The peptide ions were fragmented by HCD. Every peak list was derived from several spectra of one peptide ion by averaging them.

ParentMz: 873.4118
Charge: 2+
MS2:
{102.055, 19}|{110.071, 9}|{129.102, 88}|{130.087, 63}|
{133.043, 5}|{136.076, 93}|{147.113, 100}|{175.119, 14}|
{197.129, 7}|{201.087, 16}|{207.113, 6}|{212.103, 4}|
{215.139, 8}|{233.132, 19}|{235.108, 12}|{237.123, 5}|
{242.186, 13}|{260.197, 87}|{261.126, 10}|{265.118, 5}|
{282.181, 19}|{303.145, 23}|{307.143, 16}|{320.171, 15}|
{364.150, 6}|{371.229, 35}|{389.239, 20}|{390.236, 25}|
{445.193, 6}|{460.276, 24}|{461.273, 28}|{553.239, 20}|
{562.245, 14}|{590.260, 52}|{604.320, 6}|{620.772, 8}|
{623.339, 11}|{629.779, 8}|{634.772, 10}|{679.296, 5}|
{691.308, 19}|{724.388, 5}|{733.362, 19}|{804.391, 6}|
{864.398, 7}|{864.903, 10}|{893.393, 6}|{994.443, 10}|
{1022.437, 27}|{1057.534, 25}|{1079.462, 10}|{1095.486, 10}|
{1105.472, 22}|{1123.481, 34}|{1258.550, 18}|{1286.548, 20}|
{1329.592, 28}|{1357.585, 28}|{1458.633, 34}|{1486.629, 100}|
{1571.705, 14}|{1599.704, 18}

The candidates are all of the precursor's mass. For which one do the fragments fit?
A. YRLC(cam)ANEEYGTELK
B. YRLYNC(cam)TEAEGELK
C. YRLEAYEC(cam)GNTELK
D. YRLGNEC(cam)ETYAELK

Answer: D
The counts of b and y ions that match are 8 for A, 8 for B, 9 for C and 18 for D.

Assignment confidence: 0.99
Interpreted peaks:
  147.113 y1 +K
  260.197 y2 +L
  389.239 y3 +E
  460.276 y4 +A
  623.339 y5 +Y
  724.388 y6 +T
  320.171 b2 +YR
  604.320 b5 +LGN
  733.362 b6 +E
  893.393 b7 +C(cam)
  1022.437 b8 +E
  1123.481 b9 +T
  562.245 b9^2
  1286.548 b10 +Y
  1357.585 b11 +A
  679.296 b11^2
  1486.629 b12 +E
  1599.704 b13 +L
  129.102 y1-H2O
  130.087 y1-NH3
  242.186 y2-H2O
  371.229 y3-H2O
  303.145 b2-NH3
  1105.472 b9-H2O
  553.239 b9-H2O^2
  634.772 b10-H2O^2
  994.443 a8
  1095.486 a9
  1258.550 a10
  1329.592 a11
  1458.633 a12
  1571.705 a13
  864.398 precursor-H2O^2
  864.903 precursor-NH3^2
  201.087 internal AE
  207.113 internal YA-CO
  235.108 internal YA
  237.123 internal TY-CO
  265.118 internal TY
  364.150 internal YAE
  102.055 Imm-E
  133.043 Imm-C(cam)
  136.076 Imm-Y